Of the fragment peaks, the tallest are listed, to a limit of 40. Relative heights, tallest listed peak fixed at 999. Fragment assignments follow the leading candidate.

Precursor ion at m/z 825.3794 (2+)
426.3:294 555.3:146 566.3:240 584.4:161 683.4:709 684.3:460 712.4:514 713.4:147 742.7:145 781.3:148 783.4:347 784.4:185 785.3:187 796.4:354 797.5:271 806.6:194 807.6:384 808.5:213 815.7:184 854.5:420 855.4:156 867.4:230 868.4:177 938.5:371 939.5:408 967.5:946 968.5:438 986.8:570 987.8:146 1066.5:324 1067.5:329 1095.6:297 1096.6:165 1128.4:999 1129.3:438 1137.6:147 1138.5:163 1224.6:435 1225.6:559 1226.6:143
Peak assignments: 426.3: b4, 555.3: y5, 566.3: b6-H2O, 584.4: b6, 683.4: y6, 712.4: b7, 713.4: b7 M+1, 783.4: b8, 784.4: b8 M+1, 796.4: y7, 854.5: b9, 855.4: b9 M+1, 867.4: y8, 938.5: y9, 967.5: b10, 968.5: b10 M+1, 1066.5: y10, 1095.6: b11, 1096.6: b11 M+1, 1137.6: y11, 1224.6: y12
Likeliest peptide: DNPVSAQAAIQSMNGF (70%) / DNPVSAQAAIQAM[Oxidation]NGF (25%)
Measured neutral mass: 1648.744 Da

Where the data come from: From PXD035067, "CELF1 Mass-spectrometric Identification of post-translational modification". Species: Homo sapiens. The study asks how phosphorylation controls the stability of the RNA-binding protein CELF1 during epithelial-to-mesenchymal transition of breast epithelial cells. GFP-tagged CELF1 was expressed in MCF-10A cells treated with TGF-beta and the proteasome inhibitor MG-132, pulled down with GFP-trap, gel-purified and digested separately with trypsin or chymotrypsin to map post-translational modification sites. The sample: strain: MCF-10A; material: cells, GFP-CELF1 immunoprecipitate gel band; genotype: overexpression of GFP-tagged wild-type CELF1; extract: chymotrypsin digest. The protease used was chymotrypsin. The peptide ions were fragmented by CID; the mass spectrometer was Orbitrap Fusion Lumos. Fragment m/z values are accurate only to about 0.5.